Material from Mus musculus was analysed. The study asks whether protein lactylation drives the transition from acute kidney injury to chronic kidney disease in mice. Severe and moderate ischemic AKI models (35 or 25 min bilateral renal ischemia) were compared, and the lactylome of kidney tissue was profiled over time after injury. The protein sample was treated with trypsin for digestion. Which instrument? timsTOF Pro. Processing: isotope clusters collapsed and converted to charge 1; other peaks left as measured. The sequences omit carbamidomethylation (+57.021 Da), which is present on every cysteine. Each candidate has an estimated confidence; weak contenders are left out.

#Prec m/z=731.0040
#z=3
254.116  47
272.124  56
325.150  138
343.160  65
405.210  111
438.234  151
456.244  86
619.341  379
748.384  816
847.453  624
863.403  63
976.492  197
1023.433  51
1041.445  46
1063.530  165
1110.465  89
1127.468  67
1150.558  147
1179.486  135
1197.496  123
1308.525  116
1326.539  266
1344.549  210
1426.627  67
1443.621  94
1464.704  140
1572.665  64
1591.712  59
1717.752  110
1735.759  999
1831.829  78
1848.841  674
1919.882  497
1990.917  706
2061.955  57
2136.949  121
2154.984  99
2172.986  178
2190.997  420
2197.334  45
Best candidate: EAAALGSHGSCSSEVEK[+86.0368]ETR [90%]
Mods: hydroxyisobutyrylation on K17
Elemental formula: C87H143N27O37S
Calculated mass: 2189.9859 Da
Precursor error: +2.0 ppm
Matched intensity: 89%
Cleavages seen: 13 of 19
Protein's organism: Mus musculus
Order taken from the database: G6-S7, H8-C11, E18-R20
Peak labels: 1735.759 is y15; 748.384 is y5; 1990.917 is y18; 1848.841 is y16; 847.453 is y6; 1919.882 is y17; 2190.997 is parent; 619.341 is y4; 1326.539 is b14-H2O; 1344.549 is b14; 976.492 is y7; 1063.530 is y8; 438.234 is b5-H2O; 1150.558 is y9; 325.150 is b4-H2O; 1197.496 is b13-H2O; 405.210 is y3; 1717.752 is y15-H2O; 1443.621 is b15; 1110.465 is b12-H2O; 456.244 is b5; 1831.829 is y16-NH3; 343.160 is b4; 1572.665 is b16; 863.403 is b10-H2O; 1591.712 is y13; 2061.955 is y19; 272.124 is b3; 1023.433 is b11-H2O; 254.116 is b3-H2O; 1041.445 is b11